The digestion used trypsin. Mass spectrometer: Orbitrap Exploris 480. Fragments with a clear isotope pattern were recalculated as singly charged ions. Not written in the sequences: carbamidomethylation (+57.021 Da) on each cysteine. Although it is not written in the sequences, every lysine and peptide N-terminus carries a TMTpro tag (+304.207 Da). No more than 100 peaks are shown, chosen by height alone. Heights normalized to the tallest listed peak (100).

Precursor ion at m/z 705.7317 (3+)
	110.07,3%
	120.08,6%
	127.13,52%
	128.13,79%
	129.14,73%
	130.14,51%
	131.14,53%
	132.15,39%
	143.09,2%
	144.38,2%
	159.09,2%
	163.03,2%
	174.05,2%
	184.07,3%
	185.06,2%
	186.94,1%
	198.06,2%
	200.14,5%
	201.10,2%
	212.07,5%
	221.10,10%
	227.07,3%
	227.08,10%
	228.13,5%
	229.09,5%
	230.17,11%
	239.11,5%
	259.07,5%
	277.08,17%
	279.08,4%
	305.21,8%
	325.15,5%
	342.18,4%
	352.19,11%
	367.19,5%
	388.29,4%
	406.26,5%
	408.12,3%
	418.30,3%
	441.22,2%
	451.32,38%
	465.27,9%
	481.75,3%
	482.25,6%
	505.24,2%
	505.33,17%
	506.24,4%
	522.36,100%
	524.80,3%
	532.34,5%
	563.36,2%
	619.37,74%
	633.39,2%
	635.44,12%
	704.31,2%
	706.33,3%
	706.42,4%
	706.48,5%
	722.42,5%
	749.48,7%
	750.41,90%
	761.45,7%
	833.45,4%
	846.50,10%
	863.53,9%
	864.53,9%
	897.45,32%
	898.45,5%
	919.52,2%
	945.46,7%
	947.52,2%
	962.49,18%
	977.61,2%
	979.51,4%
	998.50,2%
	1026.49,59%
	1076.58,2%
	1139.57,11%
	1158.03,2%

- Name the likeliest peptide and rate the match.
  #1 TVNMM[+15.9949]ELINNIAK 0.99

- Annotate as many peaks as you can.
  451.32 -> y1; 522.36 -> y2; 635.44 -> y3; 749.48 -> y4; 863.53 -> y5; 406.26 -> b1; 505.33 -> b2; 619.37 -> b3; 750.41 -> b4; 897.45 -> b5; 1026.49 -> b6; 1139.57 -> b7; 846.50 -> y5-NH3; 833.45 -> b5-CH4SO; 962.49 -> b6-CH4SO; 722.42 -> a4; 200.14 -> IN-CO internal; 201.10 -> NN-CO internal; 228.13 -> IN internal; 229.09 -> NN internal; 259.07 -> M[+15.9949]E-H2O internal; 277.08 -> M[+15.9949]E internal; 279.08 -> MM[+15.9949] internal; 342.18 -> INN internal; 408.12 -> MM[+15.9949]E internal; 305.21 -> tag ion; 127.13 -> reporter ion; 128.13 -> reporter ion; 129.14 -> reporter ion; 130.14 -> reporter ion; 131.14 -> reporter ion; 132.15 -> reporter ion; 864.53 -> y5 isotope; 898.45 -> b5 isotope

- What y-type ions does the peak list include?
  y1, y2, y3, y4 and y5.

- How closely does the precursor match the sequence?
  Theoretical m/z = 705.7314, thus error = +0.4 ppm.

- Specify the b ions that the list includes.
  b1, b2, b3, b4, b5, b6 and b7.